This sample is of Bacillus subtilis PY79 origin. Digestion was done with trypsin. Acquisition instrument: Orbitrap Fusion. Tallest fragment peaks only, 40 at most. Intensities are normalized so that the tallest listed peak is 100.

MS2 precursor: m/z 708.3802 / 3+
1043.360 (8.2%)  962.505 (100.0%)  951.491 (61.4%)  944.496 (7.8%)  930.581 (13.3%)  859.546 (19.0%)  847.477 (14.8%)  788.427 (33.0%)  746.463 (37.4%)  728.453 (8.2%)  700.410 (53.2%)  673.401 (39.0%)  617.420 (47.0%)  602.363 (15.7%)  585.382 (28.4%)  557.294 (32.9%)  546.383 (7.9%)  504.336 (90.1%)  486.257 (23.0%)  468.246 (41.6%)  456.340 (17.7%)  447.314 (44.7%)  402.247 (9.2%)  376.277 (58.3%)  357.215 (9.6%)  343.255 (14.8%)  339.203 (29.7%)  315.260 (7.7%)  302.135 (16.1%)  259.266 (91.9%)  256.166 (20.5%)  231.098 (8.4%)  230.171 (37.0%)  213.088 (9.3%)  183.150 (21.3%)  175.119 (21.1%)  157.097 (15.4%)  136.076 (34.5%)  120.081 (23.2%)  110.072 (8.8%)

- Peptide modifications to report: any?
  Yes. On the peptide: a TMT 6/10/11-plex tag on the N-terminus and deamidation on N4.

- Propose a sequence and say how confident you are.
  (tmt)-ILEN(deam)FDPIYDATVVQR
Confidence: 0.99
Alternatives: n/a

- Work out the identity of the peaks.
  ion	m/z
b(6)	962.505
y(8)	951.491
b(4)	700.410
y(6)	673.401
intact tag	230.171
imm. Y	136.076
y(7)	788.427
b(3)	585.382
imm. F	120.081
y(1)	175.119
b(2)	456.340
y(5)	602.363
b(1)	343.255
b(5)	847.477
int(DP)	213.088
y(3)	402.247
b(6)-H2O	944.496
a(1)	315.260

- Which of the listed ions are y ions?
  y1, y3, y5, y6, y7 and y8.

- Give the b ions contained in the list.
  b1, b2, b3, b4, b5 and b6.